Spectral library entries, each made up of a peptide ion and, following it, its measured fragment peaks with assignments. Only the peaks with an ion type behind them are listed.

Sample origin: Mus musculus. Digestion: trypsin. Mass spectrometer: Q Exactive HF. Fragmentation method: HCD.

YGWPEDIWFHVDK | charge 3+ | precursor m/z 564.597
120.081 21 Imm-F
129.102 10 y1-H2O
130.086 6 y1-NH3
136.075 33 Imm-Y
147.112 12 y1
159.091 100 Imm-W
199.108 14 int PE-CO
209.140 2 int HV-CO
216.112 7 int GW-CO
221.091 4 b2
227.101 10 int PE
237.133 6 int HV
244.108 5 int GW
256.142 4 int WP-CO
262.140 9 y2
284.138 5 int WP
285.134 7 int FH
342.129 21 int PED
352.159 2 int HVD
361.206 4 y3
384.200 5 int FHV
413.180 2 int WPE
471.211 6 int WFH
480.248 2 y4-H2O
498.267 8 y4
645.329 8 y5
831.402 7 y6
1059.516 5 y8
1188.556 2 y9
1285.606 2 y10
How sure: confident

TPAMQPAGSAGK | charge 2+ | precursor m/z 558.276
129.102 98 y1-H2O
130.086 19 y1-NH3
141.101 22 int PA-CO
147.112 25 y1
169.097 37 int PA
171.112 38 a2
186.123 5 y2-H2O
199.107 36 b2
204.135 17 y2
226.117 22 int QP
252.133 15 b3-H2O
260.105 10 int MQ
270.143 40 b3
275.170 12 y3
300.137 12 int PAM
362.201 5 y4
373.187 4 a4
384.183 4 int PAGSA
401.182 5 b4
419.224 21 y5
428.195 15 int PAMQ
490.259 6 y6
499.246 5 y11-NH3++
507.753 14 y11++
529.242 5 b5
587.312 100 y7
697.358 11 y8-H2O
698.350 25 y8-NH3
715.367 5 y8
846.408 20 y9
917.437 19 y10
How sure: confident

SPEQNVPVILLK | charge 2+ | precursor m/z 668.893
129.102 54 y1-H2O
130.086 39 y1-NH3
147.112 60 y1
157.097 74 a2
169.133 19 int VP-CO
185.092 59 b2
197.128 33 int VP
199.107 20 int PE-CO
199.179 10 int IL-CO
227.102 25 int PE
227.174 12 int IL
242.186 7 y2-H2O
243.107 9 int QN
260.196 41 y2
296.123 21 b3-H2O
310.211 48 int PVI
314.134 31 b3
342.176 9 int QNV
355.162 21 int PEQ
373.280 38 y3
423.294 42 int PVIL
442.192 13 b4
469.206 12 int PEQN
486.363 25 y4
536.379 14 int PVILL
539.209 11 b5-NH3
556.233 15 b5
625.377 6 y11++
627.306 13 a6
637.290 7 b6-H2O
638.272 13 b6-NH3
655.301 28 b6
682.484 100 y6
781.551 18 y7
851.424 19 b8
895.597 27 y8
964.503 16 b9
1006.630 15 y9-NH3
1023.650 18 y9
1152.694 15 y10
How sure: confident

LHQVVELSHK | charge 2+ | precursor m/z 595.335
129.102 26 y1-H2O
130.085 7 y1-NH3
147.113 12 y1
223.155 27 a2
251.149 100 b2
266.158 13 y2-H2O
284.171 20 y2
371.203 14 y3
379.207 29 b3
478.274 4 b4
484.282 10 y4
538.797 16 y9++
613.325 9 y5
712.389 11 y6
811.462 25 y7
921.501 10 y8-H2O
922.499 23 y8-NH3
939.514 22 y8
How sure: confident